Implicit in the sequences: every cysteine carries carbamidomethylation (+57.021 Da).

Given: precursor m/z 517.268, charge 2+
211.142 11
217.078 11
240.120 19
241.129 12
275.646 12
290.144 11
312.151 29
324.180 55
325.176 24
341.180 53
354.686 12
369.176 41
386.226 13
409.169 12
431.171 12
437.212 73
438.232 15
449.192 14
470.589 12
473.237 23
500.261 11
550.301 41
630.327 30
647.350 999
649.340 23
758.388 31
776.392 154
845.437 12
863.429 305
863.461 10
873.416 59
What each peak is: 647.350 (y5) | 863.429 (y7) | 776.392 (y6) | 437.212 (y3) | 324.180 (y5(2+)) | 369.176 (b4-H2O) | 550.301 (y4) | 758.388 (y6-H2O) | 630.327 (y5-NH3) | 473.237 (int. PLFD) | 211.142 (int. PL) | 290.144 (y2)
Best match: GLSEPLFDR
Estimated confidence: firm, 99%
Close rivals: none
Modified residues: none | Calculated mass: 1032.5240 Da | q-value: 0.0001 | Protein: Uroporphyrinogen decarboxylase (hemE, B8GW41) | Protein positions: 215-223 | Taxon: Caulobacter vibrioides

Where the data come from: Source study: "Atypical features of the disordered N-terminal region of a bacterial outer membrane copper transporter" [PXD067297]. The sample was taken from Caulobacter vibrioides NA1000. Recorded for this sample: strain: NA1000; medium: PYE. Protease for the digest: trypsin. MS/MS acquired on timsTOF Pro.